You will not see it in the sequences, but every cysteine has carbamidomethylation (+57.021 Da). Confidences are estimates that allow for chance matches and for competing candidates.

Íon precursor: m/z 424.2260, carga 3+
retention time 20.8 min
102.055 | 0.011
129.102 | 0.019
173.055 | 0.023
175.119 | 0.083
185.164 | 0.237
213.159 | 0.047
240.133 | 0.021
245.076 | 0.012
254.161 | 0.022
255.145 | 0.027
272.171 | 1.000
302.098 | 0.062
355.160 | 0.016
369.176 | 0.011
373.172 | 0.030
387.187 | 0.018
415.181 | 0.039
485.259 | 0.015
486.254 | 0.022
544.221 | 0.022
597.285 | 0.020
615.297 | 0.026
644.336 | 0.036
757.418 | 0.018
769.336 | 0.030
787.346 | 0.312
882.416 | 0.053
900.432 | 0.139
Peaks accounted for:
- 175.119: y1
- 272.171: y2
- 644.336: y5
- 757.418: y6
- 213.159: b2
- 254.161: y2-H2O
- 255.145: y2-NH3
- 185.164: a2
- 173.055: internal GD
- 245.076: internal DE
- 302.098: internal GDE
- 355.160: internal EKD-H2O
- 373.172: internal EKD
- 415.181: internal LGDE
- 486.254: internal IEKD
- 102.055: imm(E)
Ranked matches:
#1 VLGDEIEKDPR (almost certain)
Modified residues: none
Elemental formula: C54H91N15O20
Precursor mass error: -0.2 ppm
Backbone bonds with an ion: 5 of 10
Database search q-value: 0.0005
Species: Sordaria macrospora
Observed mass: 1269.656 Da
Order not shown by the fragments: V1-L2, G3-E5, E7-D9

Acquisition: Taxon: Sordaria macrospora. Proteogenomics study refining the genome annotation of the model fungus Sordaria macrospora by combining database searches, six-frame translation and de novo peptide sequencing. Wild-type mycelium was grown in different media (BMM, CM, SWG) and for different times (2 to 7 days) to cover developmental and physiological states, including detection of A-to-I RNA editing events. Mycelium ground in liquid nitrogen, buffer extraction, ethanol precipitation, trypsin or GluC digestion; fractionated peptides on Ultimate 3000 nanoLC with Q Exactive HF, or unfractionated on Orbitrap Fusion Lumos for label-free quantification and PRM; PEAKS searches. Sample details: strain: R19027 (wild type); genotype: wild type; genome: PRJNA391581; material: mycelium; time: 7 days; medium: BMM liquid medium; method: trypsin digestion, pH 8. Protease used: trypsin.